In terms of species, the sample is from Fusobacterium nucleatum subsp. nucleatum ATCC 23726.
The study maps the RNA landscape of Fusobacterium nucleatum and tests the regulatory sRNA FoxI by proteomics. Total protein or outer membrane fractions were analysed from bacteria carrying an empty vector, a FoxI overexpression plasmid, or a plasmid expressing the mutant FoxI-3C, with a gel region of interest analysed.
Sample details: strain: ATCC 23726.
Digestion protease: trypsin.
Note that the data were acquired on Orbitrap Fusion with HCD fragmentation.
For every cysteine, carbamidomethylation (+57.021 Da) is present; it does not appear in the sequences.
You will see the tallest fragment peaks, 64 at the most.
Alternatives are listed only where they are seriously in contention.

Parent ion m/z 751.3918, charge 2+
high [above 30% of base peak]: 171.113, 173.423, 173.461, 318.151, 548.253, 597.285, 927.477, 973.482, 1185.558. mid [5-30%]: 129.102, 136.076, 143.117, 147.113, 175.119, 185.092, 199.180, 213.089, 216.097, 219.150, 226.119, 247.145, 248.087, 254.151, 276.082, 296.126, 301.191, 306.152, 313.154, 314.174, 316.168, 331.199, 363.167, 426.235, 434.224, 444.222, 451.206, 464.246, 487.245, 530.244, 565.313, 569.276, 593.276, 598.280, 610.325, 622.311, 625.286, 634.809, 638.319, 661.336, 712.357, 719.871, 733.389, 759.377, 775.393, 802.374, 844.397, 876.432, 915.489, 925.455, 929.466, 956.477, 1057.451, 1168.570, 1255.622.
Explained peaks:
y1 +K 147.113
y3 +PS 331.199
y6 +GAY 622.311
y7 +H 759.377
y9 +PA 927.477
y9 2+ 464.246
y13 1255.622
b2 +VF 247.145
y1-H2O 129.102
y3-NH3 314.174
b3-H2O 316.168
b5-H2O 444.222
a2 219.150
immonium Y 136.076
Rank 1: VFSAGIPAHGAYPSK
Probability correct: 90%
Chemical formula: C70H104N18O19
Calculated mass: 1500.7725 Da
Mass error: -2.3 ppm
Share of listed intensity explained: 19%
Bonds covered: 6 of 14
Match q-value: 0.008
Protein match: Putative dipeptidase (pepD2, D5RFX7)
Observed mass: 1500.769 Da
Probable co-eluting peptide: GLM[+15.9949]PDPTNLPSGCK, 2+, precursor 751.85. Ions: b2 171.113, b3 318.151, y5 548.253, y6 661.336, y9 973.482, y11 1185.558